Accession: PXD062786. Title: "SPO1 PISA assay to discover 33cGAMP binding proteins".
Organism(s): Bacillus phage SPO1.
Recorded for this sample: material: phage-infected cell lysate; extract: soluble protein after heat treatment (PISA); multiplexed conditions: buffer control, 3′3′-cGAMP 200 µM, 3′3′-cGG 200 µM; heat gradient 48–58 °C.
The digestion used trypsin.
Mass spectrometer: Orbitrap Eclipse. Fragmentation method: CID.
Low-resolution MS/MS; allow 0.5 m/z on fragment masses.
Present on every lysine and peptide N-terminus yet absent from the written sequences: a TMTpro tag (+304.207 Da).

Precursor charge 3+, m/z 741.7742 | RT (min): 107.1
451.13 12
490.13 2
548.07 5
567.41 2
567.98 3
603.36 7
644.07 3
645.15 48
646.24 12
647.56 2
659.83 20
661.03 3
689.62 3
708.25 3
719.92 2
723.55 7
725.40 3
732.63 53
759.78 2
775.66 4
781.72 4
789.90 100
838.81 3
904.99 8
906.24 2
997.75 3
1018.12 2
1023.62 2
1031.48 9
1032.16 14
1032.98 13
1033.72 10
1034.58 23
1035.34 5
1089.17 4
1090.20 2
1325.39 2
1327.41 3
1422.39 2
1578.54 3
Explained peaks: {"451.13": "y1 +K", "548.07": "y2 +P", "645.15": "y3 +P", "603.36": "y6^2 +AGK", "659.83": "y7^2 +L", "781.72": "y9^2 +ED", "904.99": "b5", "1018.12": "b6 +L", "1089.17": "b7 +A", "1578.54": "b9 +GK", "789.90": "b9^2", "708.25": "y8-18^2", "644.07": "b3-17", "646.24": "y3+i", "1090.20": "b7+i"}
Peptide: NIEEDLAGKPPK
Reliability: 99%
Mods: only the fixed ones | Formula: C81[13C]21H170N18[15N]6O29 | Precursor mass error: -3.8 ppm | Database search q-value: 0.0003 | Observed mass: 2222.301 Da | Order not fixed by the main ion series: N1-E3, E4-D5, G8-K9